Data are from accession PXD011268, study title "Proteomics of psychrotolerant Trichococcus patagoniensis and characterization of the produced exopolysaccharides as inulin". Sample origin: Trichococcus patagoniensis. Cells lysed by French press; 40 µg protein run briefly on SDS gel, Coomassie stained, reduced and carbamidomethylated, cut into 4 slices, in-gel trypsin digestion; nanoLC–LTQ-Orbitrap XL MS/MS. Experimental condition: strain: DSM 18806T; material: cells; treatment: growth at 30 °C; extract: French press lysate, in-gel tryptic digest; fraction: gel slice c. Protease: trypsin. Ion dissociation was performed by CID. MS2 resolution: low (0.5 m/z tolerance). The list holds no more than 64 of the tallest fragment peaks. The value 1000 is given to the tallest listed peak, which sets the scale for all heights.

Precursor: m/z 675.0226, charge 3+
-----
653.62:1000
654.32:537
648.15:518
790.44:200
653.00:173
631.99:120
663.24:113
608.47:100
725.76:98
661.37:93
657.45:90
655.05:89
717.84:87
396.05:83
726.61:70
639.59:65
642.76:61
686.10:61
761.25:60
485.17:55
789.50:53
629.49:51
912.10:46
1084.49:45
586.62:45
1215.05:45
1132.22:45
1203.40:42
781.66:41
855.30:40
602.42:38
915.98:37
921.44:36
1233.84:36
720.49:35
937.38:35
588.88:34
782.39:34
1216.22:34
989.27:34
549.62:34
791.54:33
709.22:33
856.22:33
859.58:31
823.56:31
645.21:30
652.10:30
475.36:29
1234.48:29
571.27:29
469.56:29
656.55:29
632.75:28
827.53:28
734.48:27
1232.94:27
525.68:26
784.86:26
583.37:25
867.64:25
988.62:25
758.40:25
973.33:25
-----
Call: EALMKESAIIM[Oxidation]HPAPVNR [moderate]; or EALM[Oxidation]KESAIIMHPAPVNR [very weak]
Protein match: Aspartate carbamoyltransferase (pyrB, A0A2T5IL26)
Protein positions: 254-271
Species: Trichococcus patagoniensis
Measured neutral mass: 2022.046 Da
Annotated peaks (first sequence):
396.05: y7 2+
485.17: y4
608.47: b11-H2O 2+ or y16 3+
631.99: y17 3+
653.62: y6
661.37: y12 2+
725.76: y13 2+ or b13-H2O 2+
734.48: b13 2+
789.50: b7
790.44: y7
791.54: y7 13C
912.10: y16 2+
937.38: y8